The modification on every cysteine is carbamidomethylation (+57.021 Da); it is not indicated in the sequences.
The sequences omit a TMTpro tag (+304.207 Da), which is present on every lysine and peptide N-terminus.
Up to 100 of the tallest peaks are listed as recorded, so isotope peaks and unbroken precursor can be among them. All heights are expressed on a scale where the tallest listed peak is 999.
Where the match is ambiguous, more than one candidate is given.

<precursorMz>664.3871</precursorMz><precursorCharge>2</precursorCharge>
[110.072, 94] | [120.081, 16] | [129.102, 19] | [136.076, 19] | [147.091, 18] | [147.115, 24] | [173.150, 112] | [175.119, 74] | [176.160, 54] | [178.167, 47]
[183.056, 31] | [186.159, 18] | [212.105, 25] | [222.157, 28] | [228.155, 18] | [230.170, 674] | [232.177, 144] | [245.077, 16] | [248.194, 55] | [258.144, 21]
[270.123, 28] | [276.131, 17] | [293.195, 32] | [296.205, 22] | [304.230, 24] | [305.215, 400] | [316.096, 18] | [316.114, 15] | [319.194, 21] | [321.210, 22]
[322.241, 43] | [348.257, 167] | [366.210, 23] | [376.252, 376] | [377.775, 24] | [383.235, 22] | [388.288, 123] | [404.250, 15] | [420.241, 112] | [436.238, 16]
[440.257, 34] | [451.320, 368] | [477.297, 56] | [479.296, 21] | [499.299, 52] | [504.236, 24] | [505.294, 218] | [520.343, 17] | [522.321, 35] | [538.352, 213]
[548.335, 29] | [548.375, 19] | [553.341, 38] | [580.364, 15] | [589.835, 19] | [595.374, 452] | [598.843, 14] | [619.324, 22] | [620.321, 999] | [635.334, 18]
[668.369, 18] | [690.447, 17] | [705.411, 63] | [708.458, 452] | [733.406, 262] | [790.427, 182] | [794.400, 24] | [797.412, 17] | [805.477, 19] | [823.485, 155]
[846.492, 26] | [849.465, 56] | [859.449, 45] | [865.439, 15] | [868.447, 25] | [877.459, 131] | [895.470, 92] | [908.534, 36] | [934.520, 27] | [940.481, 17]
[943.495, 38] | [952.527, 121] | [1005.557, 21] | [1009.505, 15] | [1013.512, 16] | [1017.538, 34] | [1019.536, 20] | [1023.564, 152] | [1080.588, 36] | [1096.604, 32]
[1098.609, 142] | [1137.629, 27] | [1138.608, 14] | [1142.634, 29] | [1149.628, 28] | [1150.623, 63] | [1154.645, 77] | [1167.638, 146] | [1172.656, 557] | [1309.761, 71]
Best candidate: AEDLGSK (99%)
Elemental formula: C45[13C]14H100N10[15N]4O19; Calculated mass: 1326.7640 Da; Intensity explained: 54%; Cleavages seen: 6 of 6; From protein: Focadhesin (FOCAD, Q5VW36); Position in protein: 1248-1254; Species: Homo sapiens
Marked peaks: y1 at 451.320, y2 at 538.352, y3 at 595.374, y4 at 708.458, y5 at 823.485, y6 at 952.527, b1 at 376.252, b2 at 505.294, b3 at 620.321, b4 at 733.406, b5 at 790.427, b6 at 877.459, y2-H2O at 520.343, y4-H2O at 690.447, y5-H2O at 805.477, y6-H2O at 934.520, b6-H2O at 859.449, a1 at 348.257, a2 at 477.297, a4 at 705.411, a6 at 849.465, int ED at 245.077, int LGS at 258.144, whole tag at 305.215

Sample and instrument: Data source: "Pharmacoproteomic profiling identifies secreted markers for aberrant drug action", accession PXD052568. The sample material stems from Homo sapiens. The sample: strain: HepaRG. The peptides come from proteins digested with trypsin.